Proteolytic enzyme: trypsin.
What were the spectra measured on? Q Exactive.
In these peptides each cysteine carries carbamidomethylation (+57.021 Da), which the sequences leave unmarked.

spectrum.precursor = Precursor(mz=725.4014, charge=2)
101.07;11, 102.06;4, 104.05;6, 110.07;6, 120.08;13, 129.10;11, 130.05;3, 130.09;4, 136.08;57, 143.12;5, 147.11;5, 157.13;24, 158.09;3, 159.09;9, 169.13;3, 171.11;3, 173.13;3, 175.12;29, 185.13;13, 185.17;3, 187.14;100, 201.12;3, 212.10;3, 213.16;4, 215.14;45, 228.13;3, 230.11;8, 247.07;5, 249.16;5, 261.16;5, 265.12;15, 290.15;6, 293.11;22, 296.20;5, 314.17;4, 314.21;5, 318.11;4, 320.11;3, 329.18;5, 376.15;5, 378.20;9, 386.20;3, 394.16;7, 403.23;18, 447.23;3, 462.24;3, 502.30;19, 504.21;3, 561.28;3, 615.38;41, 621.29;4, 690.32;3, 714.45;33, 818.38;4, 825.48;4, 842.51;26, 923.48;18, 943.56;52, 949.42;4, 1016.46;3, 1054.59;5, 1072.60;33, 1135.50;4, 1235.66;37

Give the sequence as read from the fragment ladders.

The uncharged mass of the precursor at m/z 725.4014 (2+) is 1448.788 Da.

y ladder from the C-terminus, baseline water + proton = 19.018:
y1 175.12: +156.10 = R
y2 290.15: +115.03 = D
y3 403.23: +113.08 = L/I
y4 502.30: +99.07 = V
y5 615.38: +113.08 = L/I
y6 714.45: +99.07 = V
y7 842.51: +128.06 = Q
y8 943.56: +101.05 = T
y9 1072.60: +129.04 = E
y10 1235.66: +163.06 = Y
Remaining mass between the last y ion and MH+: 214.14 = tentatively L/I + T, order unknown

The b ladder begins at 1.007 (a proton) and is read from the N-terminus:
b2 215.14: +214.13 = tentatively L/I + T, order unknown
b3 378.20: +163.06 = Y

From these steps alone: <gap 214.13>YETQVLVLDR. I and L are not distinguished.

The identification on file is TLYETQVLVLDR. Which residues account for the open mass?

TL weighs 214.132, for the gap of 214.13.
Whole peptide: calculated 1448.787 Da, measured 1448.788.

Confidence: confident
Ions assigned:
101.07  immonium Q
102.06  immonium E
136.08  immonium Y
158.09  y(1)-NH3
175.12  y(1)
185.17  int VL-CO
187.14  a(2)
212.10  int TQ-H2O
213.16  int VL
215.14  b(2)
228.13  int QV
230.11  int TQ
265.12  int YE-CO
290.15  y(2)
293.11  int YE
329.18  int TQV
376.15  int YET-H2O
378.20  b(3)
386.20  y(3)-NH3
394.16  int YET
403.23  y(3)
502.30  y(4)
615.38  y(5)
714.45  y(6)
825.48  y(7)-NH3
842.51  y(7)
943.56  y(8)
1054.59  y(9)-H2O
1072.60  y(9)
1235.66  y(10)